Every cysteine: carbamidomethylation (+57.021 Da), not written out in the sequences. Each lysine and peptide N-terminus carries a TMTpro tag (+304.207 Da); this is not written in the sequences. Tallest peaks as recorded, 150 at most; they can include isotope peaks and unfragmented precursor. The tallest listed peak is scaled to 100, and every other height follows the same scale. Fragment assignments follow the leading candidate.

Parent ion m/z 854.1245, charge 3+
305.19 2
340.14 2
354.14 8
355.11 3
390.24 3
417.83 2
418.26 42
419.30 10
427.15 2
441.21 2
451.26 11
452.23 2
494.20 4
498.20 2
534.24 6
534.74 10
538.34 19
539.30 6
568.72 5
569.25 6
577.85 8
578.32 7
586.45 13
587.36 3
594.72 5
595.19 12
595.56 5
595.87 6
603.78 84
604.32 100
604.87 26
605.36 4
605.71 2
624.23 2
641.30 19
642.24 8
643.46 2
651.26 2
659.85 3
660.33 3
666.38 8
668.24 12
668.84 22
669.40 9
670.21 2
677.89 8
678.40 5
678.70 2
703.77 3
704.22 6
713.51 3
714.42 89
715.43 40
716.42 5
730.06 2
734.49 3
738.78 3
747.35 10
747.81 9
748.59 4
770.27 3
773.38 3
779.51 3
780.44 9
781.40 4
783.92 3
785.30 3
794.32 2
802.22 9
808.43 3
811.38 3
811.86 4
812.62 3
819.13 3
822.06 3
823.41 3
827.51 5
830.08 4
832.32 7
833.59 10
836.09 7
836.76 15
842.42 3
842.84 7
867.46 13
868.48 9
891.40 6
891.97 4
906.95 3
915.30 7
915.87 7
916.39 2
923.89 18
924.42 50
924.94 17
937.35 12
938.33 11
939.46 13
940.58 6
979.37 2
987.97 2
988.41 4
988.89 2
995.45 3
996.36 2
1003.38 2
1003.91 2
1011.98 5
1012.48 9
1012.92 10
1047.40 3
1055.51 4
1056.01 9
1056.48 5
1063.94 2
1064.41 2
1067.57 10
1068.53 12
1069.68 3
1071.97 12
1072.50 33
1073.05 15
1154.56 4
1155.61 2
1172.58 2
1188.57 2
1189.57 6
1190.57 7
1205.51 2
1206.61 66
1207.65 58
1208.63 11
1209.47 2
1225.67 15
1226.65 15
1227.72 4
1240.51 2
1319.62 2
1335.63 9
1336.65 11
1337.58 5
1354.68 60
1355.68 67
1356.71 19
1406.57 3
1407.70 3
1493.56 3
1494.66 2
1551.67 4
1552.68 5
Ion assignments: 451.26 y1; 538.34 y2; 666.38 y3; 780.44 y4; 867.46 y5; 995.45 y6; 1206.61 y8; 603.78 y8(2+); 1335.63 y9; 668.24 y9(2+); 747.35 y11(2+); 924.42 y14(2+); 987.97 y15(2+); 1072.50 y17(2+); 418.26 b1; 586.45 b3; 714.42 b4; 939.46 b6; 1067.57 b7; 1154.56 b8; 577.85 b8(2+); 1225.67 b9; 1354.68 b10; 677.89 b10(2+); 1012.48 b16(2+); 1056.01 b17(2+); 1189.57 y8-NH3; 1336.65 b10-H2O; 390.24 a1; 419.30 b1+i; 452.23 y1+i; 539.30 y2+i; 587.36 b3+i; 715.43 b4+i; 781.40 y4+i; 868.48 y5+i; 940.58 b6+i; 996.36 y6+i; 1155.61 b8+i; 1207.65 y8+i; 1226.65 b9+i; 1337.58 b10-H2O+i
Potential peptides: {"LPAQPQQSAEPNQSNQSK": "very high, 99%"}
Mods: only the fixed ones
Calculated mass: 2559.3538 Da
Error: -0.8 ppm
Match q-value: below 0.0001
Protein: NADH-quinone oxidoreductase subunit I (nuoI, A0A291QE48)
Taxon: Streptomyces formicae
Order not shown by the fragments: P2-A3, P5-Q6, P11-N12

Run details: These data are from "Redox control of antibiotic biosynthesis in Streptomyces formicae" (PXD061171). Material from Streptomyces formicae was analysed. Recorded for this sample: material: whole-cell biomass; medium: SFM agar; time: 5 days growth. Proteins were proteolysed with trypsin. The spectra come from Orbitrap Eclipse, and fragmentation was by CID. Fragments were measured at unit resolution, so match them within 0.5 m/z.